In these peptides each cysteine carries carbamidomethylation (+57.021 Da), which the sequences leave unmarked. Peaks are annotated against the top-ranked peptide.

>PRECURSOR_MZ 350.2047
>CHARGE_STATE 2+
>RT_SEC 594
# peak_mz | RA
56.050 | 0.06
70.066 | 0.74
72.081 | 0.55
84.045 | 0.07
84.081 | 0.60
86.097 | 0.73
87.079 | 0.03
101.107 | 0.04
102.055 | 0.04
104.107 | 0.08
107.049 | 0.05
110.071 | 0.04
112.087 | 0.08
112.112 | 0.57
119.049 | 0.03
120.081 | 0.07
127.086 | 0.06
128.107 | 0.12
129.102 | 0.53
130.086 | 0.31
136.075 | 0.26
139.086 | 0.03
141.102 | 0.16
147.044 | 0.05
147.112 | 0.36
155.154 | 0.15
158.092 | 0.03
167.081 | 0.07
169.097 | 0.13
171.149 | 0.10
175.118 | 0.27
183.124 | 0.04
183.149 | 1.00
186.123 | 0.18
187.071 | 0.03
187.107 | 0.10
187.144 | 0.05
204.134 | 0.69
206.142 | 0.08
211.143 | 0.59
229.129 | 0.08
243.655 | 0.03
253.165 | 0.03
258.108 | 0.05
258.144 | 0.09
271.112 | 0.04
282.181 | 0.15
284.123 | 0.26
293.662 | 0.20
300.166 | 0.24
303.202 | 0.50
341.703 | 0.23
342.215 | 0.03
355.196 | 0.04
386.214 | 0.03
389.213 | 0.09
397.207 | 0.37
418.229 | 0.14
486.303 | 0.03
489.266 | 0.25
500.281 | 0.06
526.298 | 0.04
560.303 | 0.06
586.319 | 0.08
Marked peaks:
- 147.112: y1 +K
- 204.134: y2 +G
- 303.202: y3 +V
- 418.229: y4 +D
- 489.266: y5 +A
- 560.303: y6 +A
- 211.143: b2 +[Delta:H(2)C(2)]-LA
- 282.181: b3 +A
- 397.207: b4 +D
- 129.102: y1-H2O
- 130.086: y1-NH3
- 186.123: y2-H2O
- 187.107: y2-NH3
- 112.112: a1
- 183.149: a2
- 187.071: internal-AD
- 258.108: internal-AAD
- 72.081: Imm-V
- 84.081: Imm-K-NH3
- 86.097: Imm-L/I
- 101.107: Imm-K
Assignment: [Delta:H(2)C(2)]-LAADVGK
Conf.: high, 90%
PTMs: an acetaldehyde adduct on the N-terminus
Precursor mass error: -2.1 ppm
Explained intensity: 64%
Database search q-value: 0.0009
Observed mass: 698.395 Da
Order taken from the database: none

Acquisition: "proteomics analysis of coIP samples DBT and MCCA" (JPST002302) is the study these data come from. Sample species: Mus musculus. Sample conditions: treatment: anti-MCCA antibody pull-down. For digestion, trypsin was used. Measured on Q Exactive (HCD).